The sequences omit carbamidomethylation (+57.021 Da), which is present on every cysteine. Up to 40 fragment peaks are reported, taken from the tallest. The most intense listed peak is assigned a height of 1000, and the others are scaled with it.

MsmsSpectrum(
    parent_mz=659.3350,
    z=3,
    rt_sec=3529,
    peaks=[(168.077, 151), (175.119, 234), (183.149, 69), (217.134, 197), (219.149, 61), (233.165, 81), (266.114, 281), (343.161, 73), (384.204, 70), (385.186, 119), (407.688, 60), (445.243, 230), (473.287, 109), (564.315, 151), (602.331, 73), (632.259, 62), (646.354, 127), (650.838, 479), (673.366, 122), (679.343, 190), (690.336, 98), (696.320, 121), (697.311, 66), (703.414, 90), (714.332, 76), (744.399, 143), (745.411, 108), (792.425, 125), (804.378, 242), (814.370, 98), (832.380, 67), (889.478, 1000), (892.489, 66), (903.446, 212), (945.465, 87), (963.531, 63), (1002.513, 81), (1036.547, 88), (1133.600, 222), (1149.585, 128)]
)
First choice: EELDNLIFVVNCNLQR
Match confidence: secure
Alternatives: n/a
Molecular formula: C85H138N24O28S; Mass error: -0.1 ppm; Matched intensity: 22%; Backbone bonds with an ion: 7 of 15; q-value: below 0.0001; Protein match: Pyruvate dehydrogenase E1 component (aceE, Q0RFQ0); Protein positions: 268-283; Stretches of unproven order: E1-L6, C12-Q15
Fragment matches: 175.119 = y1 | 343.161 = internal LDN | 690.336 = y5 | 696.320 = b6-H2O | 697.311 = b6-NH3 | 714.332 = b6 | 804.378 = y6 | 903.446 = y7 | 1002.513 = y8 | 1149.585 = y9
Probably mixed in: QGPFPLDLFER/2 at m/z 659.84, with 564.315 = y4 | 679.343 = y5 | 792.425 = y6 | 889.478 = y7 | 1036.547 = y8 | 1133.600 = y9

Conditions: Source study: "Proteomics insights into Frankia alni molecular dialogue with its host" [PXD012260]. Sample source (organism): Frankia alni ACN14a. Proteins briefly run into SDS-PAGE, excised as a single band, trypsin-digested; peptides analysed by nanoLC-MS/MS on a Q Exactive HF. Protein cleavage by trypsin.